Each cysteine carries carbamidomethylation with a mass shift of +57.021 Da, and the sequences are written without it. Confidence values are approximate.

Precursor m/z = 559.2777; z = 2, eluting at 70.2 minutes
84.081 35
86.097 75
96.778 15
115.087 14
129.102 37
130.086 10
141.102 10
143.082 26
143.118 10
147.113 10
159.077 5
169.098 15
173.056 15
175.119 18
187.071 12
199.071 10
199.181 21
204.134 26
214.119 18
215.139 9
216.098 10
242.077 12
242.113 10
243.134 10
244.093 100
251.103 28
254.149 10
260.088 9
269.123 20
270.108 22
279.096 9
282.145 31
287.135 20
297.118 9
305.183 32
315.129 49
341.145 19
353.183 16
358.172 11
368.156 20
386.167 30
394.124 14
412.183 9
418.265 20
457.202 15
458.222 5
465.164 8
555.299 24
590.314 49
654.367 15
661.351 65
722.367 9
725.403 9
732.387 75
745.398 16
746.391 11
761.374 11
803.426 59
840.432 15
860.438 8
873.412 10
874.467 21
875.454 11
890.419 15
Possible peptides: no confident match
Observed mass: 1116.541 Da

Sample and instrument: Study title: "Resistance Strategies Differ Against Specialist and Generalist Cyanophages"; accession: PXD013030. Sample conditions: organism: Synechococcus; treatment: cyanophage infection. The enzyme used for digestion was trypsin. MS2 spectra: HCD, acquired on Q Exactive.